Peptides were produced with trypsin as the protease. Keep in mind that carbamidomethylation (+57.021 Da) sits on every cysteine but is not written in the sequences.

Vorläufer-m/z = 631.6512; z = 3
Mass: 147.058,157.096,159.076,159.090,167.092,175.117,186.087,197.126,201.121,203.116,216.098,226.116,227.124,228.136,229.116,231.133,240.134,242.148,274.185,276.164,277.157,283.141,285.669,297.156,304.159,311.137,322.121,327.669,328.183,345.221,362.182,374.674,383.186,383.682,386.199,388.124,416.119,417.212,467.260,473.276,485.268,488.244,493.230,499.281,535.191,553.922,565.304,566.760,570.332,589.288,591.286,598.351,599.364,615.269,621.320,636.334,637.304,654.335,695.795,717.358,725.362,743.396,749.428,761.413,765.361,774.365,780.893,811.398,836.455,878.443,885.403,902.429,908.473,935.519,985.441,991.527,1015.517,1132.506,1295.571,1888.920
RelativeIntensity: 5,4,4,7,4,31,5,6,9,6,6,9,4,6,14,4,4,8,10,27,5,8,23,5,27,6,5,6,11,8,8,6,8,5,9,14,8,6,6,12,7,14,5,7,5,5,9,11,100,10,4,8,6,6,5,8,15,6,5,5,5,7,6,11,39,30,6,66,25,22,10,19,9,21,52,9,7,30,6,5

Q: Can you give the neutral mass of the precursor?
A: With 1.00728 as the proton mass, (m/z − 1.00728) × 3 = 1891.932 Da.

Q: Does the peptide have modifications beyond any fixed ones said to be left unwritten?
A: Yes; cyclisation to pyroglutamate on the N-terminus.

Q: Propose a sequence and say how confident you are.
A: (pyro)-QLHFQQILQGQTPDTR [good]

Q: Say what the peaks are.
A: [(175.12, "y1"), (197.13, "a2"), (276.16, "y2"), (362.18, "b3"), (374.67, "b6-NH3^2"), (383.19, "b6^2"), (488.24, "y4"), (589.29, "y5"), (637.30, "b5"), (717.36, "y6"), (765.36, "b6"), (774.37, "y7"), (878.44, "b7"), (885.40, "y8-NH3"), (902.43, "y8"), (991.53, "b8"), (1015.52, "y9")]

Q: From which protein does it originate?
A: GYF domain-containing protein (At1g27430, F4HSW8), residues 838 to 853 (shared; other genes: 5).